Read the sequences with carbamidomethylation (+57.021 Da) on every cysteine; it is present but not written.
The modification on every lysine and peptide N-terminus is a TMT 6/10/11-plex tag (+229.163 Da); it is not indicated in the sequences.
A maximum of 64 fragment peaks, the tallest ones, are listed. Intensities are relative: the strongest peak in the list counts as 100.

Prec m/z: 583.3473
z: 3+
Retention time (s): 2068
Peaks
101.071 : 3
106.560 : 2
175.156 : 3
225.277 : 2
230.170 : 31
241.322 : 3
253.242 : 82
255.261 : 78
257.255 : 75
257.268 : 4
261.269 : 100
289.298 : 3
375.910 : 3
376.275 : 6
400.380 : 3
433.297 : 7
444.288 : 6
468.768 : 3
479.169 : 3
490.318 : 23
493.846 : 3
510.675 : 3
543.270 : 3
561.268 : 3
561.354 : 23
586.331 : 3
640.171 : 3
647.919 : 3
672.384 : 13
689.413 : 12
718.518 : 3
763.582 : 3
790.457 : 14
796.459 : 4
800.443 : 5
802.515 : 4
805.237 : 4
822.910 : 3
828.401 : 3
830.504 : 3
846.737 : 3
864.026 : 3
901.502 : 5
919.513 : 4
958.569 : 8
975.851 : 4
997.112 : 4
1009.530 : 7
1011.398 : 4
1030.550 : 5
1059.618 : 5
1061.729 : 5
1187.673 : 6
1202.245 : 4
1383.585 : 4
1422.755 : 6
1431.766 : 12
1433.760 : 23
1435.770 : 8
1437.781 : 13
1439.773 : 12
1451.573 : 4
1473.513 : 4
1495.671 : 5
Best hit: KNEQTQAGGK (99%)
Modified residues: only the fixed ones | Matched intensity: 22% | Bonds covered: 7 of 9 | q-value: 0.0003 | Measured neutral mass: 1747.020 Da
Fragment assignments: 376.28 y1 +K, 433.30 y2 +G, 490.32 y3 +G, 561.35 y4 +A, 689.41 y5 +Q, 790.46 y6 +T, 830.50 b3 +KNE, 958.57 b4 +Q, 1059.62 b5 +T, 1187.67 b6 +Q, 672.38 y5-NH3, 802.52 a3, 101.07 immonium Q, 230.17 intact tag

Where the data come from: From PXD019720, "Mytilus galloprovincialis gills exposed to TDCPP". Sample source (organism): Mytilus galloprovincialis. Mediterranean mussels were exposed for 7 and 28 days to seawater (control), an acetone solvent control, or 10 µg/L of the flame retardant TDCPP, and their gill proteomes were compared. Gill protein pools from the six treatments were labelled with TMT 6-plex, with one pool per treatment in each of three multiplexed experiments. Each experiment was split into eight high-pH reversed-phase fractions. Sample details: run type: fraction series; material: gills; mixed conditions: control, solvent control (acetone) and TDCPP 10 µg/L at 7 and 28 days; extract: high pH reversed-phase peptide fraction; fraction: fraction 5. Proteins were proteolysed with trypsin. For these measurements the instrument was LTQ Orbitrap Elite.